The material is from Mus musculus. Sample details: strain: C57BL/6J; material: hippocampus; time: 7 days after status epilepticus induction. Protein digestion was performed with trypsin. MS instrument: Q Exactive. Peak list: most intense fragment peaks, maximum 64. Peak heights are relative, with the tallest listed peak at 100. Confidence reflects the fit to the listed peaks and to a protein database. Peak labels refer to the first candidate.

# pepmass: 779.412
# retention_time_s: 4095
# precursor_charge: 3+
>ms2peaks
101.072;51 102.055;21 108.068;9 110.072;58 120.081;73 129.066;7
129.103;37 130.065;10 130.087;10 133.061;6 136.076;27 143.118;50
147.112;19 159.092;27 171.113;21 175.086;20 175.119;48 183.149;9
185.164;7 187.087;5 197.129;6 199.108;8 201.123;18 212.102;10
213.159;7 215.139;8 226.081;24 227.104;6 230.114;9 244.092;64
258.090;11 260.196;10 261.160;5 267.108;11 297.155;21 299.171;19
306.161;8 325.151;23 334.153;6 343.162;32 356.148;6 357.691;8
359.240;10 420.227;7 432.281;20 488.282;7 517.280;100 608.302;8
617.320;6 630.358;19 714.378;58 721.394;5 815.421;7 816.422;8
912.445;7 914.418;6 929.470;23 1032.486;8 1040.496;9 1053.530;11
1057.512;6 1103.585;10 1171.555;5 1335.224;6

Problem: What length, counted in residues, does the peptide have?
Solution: 20 amino acid residues.

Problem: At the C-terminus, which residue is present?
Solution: That is arginine (R).

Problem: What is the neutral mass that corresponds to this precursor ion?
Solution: Taking the proton mass 1.00728 off the m/z and then multiplying by 3 gives 2335.214 Da.

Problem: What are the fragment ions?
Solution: 175.119 (y1 +R), 359.240 (y3 +IA), 488.282 (y4 +E), 617.320 (y5 +E), 714.378 (y6 +P), 357.691 (y6²⁺), 815.421 (y7 +T), 929.470 (y8 +N), 1057.512 (y9 +Q), 171.113 (b2 +GI), 299.171 (b3 +Q), 1053.530 (b9), 912.445 (y8-NH3), 1040.496 (y9-NH3), 143.118 (a2), 101.072 (imm(Q)), 102.055 (imm(E)), 110.072 (imm(H)), 120.081 (imm(F))

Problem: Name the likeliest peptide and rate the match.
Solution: GIQFLVEHELLQNTPEEIAR 0.99

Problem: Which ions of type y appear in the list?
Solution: y1, y3, y4, y5, y6, y7, y8 and y9.

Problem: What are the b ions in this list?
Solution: b2, b3 and b9.

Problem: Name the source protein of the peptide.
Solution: Cytohesin-2 (Cyth2, P63034), residues 79 to 98.

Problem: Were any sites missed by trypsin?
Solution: The peptide contains none.